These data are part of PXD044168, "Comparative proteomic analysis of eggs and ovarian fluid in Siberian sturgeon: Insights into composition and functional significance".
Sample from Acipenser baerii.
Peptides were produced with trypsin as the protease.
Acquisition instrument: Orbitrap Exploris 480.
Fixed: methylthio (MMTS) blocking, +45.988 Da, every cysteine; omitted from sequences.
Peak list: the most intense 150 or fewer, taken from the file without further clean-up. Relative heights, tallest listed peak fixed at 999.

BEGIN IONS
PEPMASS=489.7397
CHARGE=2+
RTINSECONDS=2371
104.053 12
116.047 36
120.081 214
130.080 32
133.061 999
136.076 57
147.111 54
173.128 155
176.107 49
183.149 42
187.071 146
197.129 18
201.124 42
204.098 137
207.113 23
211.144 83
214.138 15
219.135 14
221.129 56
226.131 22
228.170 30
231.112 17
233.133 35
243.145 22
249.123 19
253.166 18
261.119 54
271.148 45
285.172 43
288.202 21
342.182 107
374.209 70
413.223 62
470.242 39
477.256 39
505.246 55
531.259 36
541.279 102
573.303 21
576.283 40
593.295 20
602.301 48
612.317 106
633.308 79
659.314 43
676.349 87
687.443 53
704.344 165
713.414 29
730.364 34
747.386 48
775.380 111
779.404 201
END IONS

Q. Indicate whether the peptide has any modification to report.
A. Modifications to report: none.

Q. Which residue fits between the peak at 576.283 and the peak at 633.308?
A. The separation is 57.025, consistent with glycine (G) at residue mass 57.021.

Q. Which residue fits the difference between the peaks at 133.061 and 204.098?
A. The peaks are 71.037 apart, matching alanine (A) with residue mass 71.037.

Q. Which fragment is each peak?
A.
y1: 133.06
y2: 204.10
b2: 261.12
b3: 374.21
b4: 505.25
b5: 576.28
b6: 633.31
b7: 704.34
b8: 775.38
y2-NH3: 187.07
a4: 477.26
a7: 676.35
a8: 747.39
internal PL-CO: 183.15
internal PL: 211.14
internal PLM: 342.18
internal PLMA: 413.22
internal PLMAG: 470.24
internal PLMAGA: 541.28
Imm-M: 104.05
Imm-Y: 136.08

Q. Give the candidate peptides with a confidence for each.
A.
1) YPLMAGAAAN (confident)

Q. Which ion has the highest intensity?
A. m/z 133.061, ion y1, the last residue (N), charge 1+.

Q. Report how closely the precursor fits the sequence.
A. Referenced to the computed m/z of 489.7393, the error is +0.8 ppm.

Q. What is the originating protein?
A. Vitellogenin (W6I1T1, Acipenser ruthenus), residues 420 to 429; it is shared, with other genes numbering 2.